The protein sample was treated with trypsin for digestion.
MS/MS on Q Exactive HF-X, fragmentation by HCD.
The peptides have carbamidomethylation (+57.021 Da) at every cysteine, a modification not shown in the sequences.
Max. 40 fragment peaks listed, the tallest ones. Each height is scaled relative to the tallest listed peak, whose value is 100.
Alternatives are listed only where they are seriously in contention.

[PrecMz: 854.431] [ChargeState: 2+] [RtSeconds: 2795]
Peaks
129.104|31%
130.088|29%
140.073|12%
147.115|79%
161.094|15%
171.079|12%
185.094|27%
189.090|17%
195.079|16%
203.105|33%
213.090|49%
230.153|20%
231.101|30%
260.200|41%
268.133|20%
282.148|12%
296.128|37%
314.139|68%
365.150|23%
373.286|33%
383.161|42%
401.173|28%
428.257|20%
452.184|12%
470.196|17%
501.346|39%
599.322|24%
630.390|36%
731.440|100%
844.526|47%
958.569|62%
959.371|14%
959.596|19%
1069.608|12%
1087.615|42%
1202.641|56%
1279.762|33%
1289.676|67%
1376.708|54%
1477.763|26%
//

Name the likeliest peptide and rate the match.
  ETTSSDENLTEQLIK (99%)

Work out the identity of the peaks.
129.104 = y1-H2O+; 130.088 = y1-NH3+; 147.115 = y1+; 161.094 = internal TS-CO; 171.079 = internal TS-H2O; 189.090 = internal TS; 203.105 = a2+; 213.090 = b2-H2O+; 231.101 = b2+; 260.200 = y2+; 314.139 = b3-H2O+; 373.286 = y3+; 401.173 = b4-H2O+; 501.346 = y4+; 630.390 = y5+; 731.440 = y6+; 844.526 = y7+; 958.569 = y8+; 1069.608 = y9-H2O+; 1087.615 = y9+; 1202.641 = y10+; 1289.676 = y11+; 1376.708 = y12+; 1477.763 = y13+

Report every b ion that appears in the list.
b2.

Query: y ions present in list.
y1, y2, y3, y4, y5, y6, y7, y8, y9, y10, y11, y12 and y13.